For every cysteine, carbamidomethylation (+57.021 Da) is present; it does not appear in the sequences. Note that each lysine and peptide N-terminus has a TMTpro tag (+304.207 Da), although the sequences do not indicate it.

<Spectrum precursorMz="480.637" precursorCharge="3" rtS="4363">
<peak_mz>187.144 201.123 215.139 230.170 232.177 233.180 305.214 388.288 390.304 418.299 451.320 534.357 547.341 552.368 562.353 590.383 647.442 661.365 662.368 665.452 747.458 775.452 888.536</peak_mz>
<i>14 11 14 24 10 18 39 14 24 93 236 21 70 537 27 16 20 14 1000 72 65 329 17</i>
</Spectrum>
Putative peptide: IEDIITK
How sure: moderate
Could also be: IEDLITK [very low]; LEDLLTK [very low]
The I/L forms fit the peaks equally well.
Explained peaks (first sequence):
| m/z | ion |
|---|---|
| 451.320 | y1 |
| 552.368 | y2 |
| 665.452 | y3 |
| 418.299 | b1 |
| 547.341 | b2 |
| 662.368 | b3 |
| 775.452 | b4 |
| 888.536 | b5 |
| 534.357 | y2-H2O |
| 647.442 | y3-H2O |
| 390.304 | a1 |
| 747.458 | a4 |
| 187.144 | int(IT-CO) |
| 215.139 | int(IT) |
| 305.214 | intact tag |

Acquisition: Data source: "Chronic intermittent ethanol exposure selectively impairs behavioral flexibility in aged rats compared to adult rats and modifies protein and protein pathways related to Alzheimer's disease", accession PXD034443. Origin (species): Rattus norvegicus. Conditions of this sample: material: hippocampus; time: aged (70 weeks old at start); tmt mix: ethanol gavage and water gavage rats; fraction: 6. Proteins were digested with trypsin. The data come from Q Exactive HF.